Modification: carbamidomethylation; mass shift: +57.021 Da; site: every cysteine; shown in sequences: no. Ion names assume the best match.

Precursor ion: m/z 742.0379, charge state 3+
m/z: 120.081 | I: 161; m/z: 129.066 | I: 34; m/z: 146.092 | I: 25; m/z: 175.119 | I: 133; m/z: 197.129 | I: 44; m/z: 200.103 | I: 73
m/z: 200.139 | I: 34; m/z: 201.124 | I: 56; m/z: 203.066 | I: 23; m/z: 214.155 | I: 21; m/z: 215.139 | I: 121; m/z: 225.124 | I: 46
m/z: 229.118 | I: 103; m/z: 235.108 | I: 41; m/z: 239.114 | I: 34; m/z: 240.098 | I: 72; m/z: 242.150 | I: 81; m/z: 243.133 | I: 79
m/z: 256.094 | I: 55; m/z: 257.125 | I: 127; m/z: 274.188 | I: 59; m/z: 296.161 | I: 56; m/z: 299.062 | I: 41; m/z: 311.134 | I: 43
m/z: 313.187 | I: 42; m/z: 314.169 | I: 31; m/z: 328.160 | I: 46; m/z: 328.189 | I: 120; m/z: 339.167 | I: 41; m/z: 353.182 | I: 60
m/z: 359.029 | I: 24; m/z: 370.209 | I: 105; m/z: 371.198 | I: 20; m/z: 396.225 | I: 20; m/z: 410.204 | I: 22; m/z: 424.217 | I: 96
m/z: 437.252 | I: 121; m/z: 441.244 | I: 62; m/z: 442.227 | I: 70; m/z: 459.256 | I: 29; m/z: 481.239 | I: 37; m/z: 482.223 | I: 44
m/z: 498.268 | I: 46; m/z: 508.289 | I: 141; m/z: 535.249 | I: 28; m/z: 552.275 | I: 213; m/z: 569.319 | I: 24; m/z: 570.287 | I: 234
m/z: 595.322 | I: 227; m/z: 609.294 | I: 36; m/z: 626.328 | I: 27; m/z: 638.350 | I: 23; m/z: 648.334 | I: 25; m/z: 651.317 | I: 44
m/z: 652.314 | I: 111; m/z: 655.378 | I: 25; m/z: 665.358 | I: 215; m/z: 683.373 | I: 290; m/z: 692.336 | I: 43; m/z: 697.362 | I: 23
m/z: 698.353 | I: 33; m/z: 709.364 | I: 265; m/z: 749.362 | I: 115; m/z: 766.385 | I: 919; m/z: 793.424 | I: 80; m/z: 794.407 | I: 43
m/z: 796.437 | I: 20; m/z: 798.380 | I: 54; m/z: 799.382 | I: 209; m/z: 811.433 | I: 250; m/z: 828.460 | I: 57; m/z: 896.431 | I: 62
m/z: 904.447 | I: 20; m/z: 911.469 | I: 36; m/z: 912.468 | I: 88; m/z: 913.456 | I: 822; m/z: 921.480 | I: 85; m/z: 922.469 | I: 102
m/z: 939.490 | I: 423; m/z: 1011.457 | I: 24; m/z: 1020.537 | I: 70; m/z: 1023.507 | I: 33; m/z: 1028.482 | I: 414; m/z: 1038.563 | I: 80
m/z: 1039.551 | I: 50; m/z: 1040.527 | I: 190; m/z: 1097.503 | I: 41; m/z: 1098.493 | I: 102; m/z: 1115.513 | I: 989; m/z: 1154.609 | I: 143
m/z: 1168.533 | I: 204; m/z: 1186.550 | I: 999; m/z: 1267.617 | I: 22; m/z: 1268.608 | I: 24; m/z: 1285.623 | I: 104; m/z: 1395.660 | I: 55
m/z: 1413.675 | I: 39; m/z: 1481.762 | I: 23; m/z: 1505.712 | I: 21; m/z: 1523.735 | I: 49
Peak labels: 175.119 y1 +R; 274.188 y2 +V; 437.252 y3 +Y; 508.289 y4 +A; 595.322 y5 +S; 709.364 y6 +N; 766.385 y7 +G; 913.456 y8 +F; 1028.482 y9 +D; 1115.513 y10 +S; 1186.550 y11 +A; 1285.623 y12 +V; 1413.675 y13 +Q; 243.133 b2 +EL; 314.169 b3 +A; 442.227 b4 +Q; 570.287 b5 +Q; 683.373 b6 +I; 811.433 b7 +Q; 939.490 b8 +Q; 1038.563 b9 +V; 692.336 y6-NH3; 749.362 y7-NH3; 896.431 y8-NH3; 1011.457 y9-NH3; 1097.503 y10-H2O; 1098.493 y10-NH3; 1168.533 y11-H2O; 1267.617 y12-H2O; 1395.660 y13-H2O; 1523.735 y14-H2O; 225.124 b2-H2O; 296.161 b3-H2O; 424.217 b4-H2O; 552.275 b5-H2O; 665.358 b6-H2O; 793.424 b7-H2O; 794.407 b7-NH3; 921.480 b8-H2O; 922.469 b8-NH3; 215.139 a2; 655.378 a6; 200.103 internal AQ; 203.066 internal SD; 214.155 internal QI-CO; 235.108 internal AY; 242.150 internal QI; 257.125 internal QQ; 313.187 internal LAQ; 328.160 internal AQQ; 370.209 internal QQI; 441.244 internal LAQQ; 498.268 internal QQIQ; 120.081 imm(F)
Matches:
1. ELAQQIQQVASDFGNSAYVR (confidence 99%)
PTMs: none
Formula: C96H150N28O33
Monoisotopic mass: 2223.0920 Da
Mass error: -0.1 ppm
Cleavages seen: 18 of 19
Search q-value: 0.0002
Neutral mass: 2223.092 Da
Residues whose order the peaks leave open: E1-L2

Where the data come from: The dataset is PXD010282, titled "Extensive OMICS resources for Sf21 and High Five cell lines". Species in the dataset: Spodoptera frugiperda and Trichoplusia ni. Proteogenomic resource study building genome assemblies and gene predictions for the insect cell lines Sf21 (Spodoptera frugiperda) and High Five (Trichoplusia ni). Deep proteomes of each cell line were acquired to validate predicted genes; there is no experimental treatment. The peptides result from digestion with trypsin. Multiply charged fragments may be listed at their singly charged m/z, since the data were charge-deconvoluted.